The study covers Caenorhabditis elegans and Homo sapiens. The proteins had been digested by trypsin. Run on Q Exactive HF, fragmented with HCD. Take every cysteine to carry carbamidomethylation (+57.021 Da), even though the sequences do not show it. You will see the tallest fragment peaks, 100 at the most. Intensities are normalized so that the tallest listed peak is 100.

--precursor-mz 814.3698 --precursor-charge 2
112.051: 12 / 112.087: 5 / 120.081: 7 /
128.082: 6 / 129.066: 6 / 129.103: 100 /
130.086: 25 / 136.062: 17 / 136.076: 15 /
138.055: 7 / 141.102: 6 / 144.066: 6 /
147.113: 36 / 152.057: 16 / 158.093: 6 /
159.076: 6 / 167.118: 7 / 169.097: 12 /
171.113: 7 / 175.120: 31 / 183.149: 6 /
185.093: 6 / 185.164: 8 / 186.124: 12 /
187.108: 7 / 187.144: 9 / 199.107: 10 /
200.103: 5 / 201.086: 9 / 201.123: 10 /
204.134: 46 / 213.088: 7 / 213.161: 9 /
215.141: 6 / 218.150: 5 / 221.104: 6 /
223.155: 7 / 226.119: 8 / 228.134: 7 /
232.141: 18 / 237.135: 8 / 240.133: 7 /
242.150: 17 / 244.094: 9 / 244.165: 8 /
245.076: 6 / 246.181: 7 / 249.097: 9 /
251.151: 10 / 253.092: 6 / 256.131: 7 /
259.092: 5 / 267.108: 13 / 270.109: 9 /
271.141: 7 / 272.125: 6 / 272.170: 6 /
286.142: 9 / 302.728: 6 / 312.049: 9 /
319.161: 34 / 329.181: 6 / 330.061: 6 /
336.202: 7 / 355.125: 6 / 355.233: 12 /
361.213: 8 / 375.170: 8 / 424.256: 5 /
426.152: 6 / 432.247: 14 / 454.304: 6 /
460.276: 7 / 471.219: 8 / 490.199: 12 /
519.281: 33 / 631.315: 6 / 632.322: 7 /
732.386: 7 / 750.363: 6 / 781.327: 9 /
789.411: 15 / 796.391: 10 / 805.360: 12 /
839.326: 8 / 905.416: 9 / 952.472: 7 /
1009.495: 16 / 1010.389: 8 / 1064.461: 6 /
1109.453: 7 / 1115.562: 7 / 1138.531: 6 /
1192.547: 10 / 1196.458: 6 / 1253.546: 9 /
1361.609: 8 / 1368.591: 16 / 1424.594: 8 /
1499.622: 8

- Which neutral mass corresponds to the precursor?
  1626.725 Da, calculated as (m/z − 1.00728) × 2.

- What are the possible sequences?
  KMDDEGYGNVSLDGK (prob. 0.99)

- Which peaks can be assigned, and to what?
  y1 147.113 | y2 204.134 | y3 319.161 | y4 432.247 | y5 519.281 | y7 732.386 | y8 789.411 | y9 952.472 | y10 1009.495 | y11 1138.531 | y12 1253.546 | y13 1368.591 | y14 1499.622 | b3 375.170 | b4 490.199 | b7 839.326 | b9 1010.389 | b10 1109.453 | b13 1424.594 | y1-H2O 129.103 | y1-NH3 130.086 | y2-H2O 186.124 | y2-NH3 187.108 | prec-H2O^2+ 805.360 | internal-GNV 271.141 | internal-LDG 286.142 | Y immonium 136.076

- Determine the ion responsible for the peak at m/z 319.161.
  m/z 319.161 = y3; the last 3 residues (DGK), charge 1+.